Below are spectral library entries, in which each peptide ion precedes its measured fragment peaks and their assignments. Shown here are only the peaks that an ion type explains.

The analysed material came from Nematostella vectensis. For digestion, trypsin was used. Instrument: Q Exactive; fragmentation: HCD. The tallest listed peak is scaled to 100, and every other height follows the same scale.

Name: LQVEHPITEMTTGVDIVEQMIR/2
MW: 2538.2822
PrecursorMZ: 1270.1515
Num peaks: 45
175.119 13 y1
235.119 6 int HP
242.150 20 b2
249.098 4 int EH-H2O
267.109 7 int EH
341.218 10 b3
357.177 4 int QVE
366.177 10 int VEH
470.261 11 b4
547.303 16 y4
579.325 41 a5
607.320 95 b5
676.343 9 y5
704.375 7 b6
775.415 8 y6
789.461 5 a7
817.457 17 b7
888.497 27 y7
900.499 4 b8-H2O
918.504 5 b8
966.993 6 y17²⁺
967.490 8 y17²⁺+i
1003.523 13 y8
1026.514 14 y18-H2O²⁺
1035.521 19 y18²⁺
1047.544 9 b9
1100.048 6 y19²⁺
1102.588 4 y9
1149.581 10 y20²⁺
1159.612 13 y10
1178.586 8 b10
1260.672 10 y11
1261.148 11 p-H2O²⁺
1261.649 30 p-NH3²⁺
1279.627 4 b11
1361.710 15 y12
1380.682 4 b12
1492.751 17 y13
1536.771 5 b14
1621.790 12 y14
1651.805 9 b15
1722.842 23 y15
1835.927 8 y16
1914.971 4 y17-H2O
1932.986 100 y17
Certainty: very strong, 99%